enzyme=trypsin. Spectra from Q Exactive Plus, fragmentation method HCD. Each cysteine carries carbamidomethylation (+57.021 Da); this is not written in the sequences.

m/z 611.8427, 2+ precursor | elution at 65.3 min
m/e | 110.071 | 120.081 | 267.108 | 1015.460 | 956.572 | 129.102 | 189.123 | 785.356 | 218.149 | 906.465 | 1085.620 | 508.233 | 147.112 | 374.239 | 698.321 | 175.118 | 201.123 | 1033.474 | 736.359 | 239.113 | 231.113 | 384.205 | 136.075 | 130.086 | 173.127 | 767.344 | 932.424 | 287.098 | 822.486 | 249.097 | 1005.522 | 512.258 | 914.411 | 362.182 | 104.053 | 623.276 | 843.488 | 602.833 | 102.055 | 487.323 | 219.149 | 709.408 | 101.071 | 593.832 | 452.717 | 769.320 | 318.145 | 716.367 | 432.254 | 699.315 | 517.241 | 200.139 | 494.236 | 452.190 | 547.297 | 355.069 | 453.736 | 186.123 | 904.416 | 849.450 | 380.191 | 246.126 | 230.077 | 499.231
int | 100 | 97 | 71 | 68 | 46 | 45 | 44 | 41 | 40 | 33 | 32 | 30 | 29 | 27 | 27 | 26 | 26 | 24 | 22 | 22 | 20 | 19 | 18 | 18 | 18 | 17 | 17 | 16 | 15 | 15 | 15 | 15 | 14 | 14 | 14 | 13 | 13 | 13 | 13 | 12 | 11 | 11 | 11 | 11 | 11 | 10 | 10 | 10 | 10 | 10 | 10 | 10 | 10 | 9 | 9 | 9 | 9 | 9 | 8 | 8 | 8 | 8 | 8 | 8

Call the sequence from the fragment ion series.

The precursor m/z of 611.8427 at charge 2+ translates to a neutral mass of 1221.671 Da.

y-ion series, C-terminus onward, starting at 19.018 (water plus a proton):
y1 147.112: +128.094 = K
y2 218.149: +71.037 = A
y? 374.239: +156.090 = a mass that would fit R, or G + V
y? 487.323: +113.084 = L/I
y? 843.488: +356.165 = a gap, not read here
y? 956.572: +113.084 = L/I
y? 1085.620: +129.048 = E
Step from the last y ion to MH+: 137.06 = H

b series, reading in from the N-terminus, initial value a proton (1.007):
b2 267.108: +266.101 = a mass that would fit E + H
b3 380.191: +113.083 = L/I
b4 494.236: +114.045 = N
b5 623.276: +129.040 = E
b6 736.359: +113.083 = L/I
b7 849.450: +113.091 = L/I
b8 906.465: +57.015 = G
MH+ - H2O - last b ion: 298.20 = a gap, not read here

Given the precursor mass, the b ion at 906.465 and the y ion at 218.149 break bonds that are 99.07 apart: V

Matched peptide: HELNELLGVAK. Calculated mass: 1221.672 Da. The masses do not tell L from I, so that choice is not read from the ladders.

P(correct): 99%
Assignments:
102.06 immonium E
110.07 immonium H
129.10 y1-H2O
130.09 y1-NH3
147.11 y1
200.14 y2-H2O
201.12 y2-NH3
218.15 y2
239.11 a2
249.10 b2-H2O
267.11 b2
362.18 b3-H2O
374.24 y4
380.19 b3
453.74 b8++
487.32 y5
494.24 b4
602.83 precursor-H2O++
623.28 b5
736.36 b6
843.49 y8
849.45 b7
906.47 b8
956.57 y9
1085.62 y10
Probable co-eluting peptide: FVHGAADSFTVA/2 at m/z 611.30, with y2 189.12, b3 384.21, b5 512.26, b7 698.32, b8 785.36, b9 932.42, b10 1033.47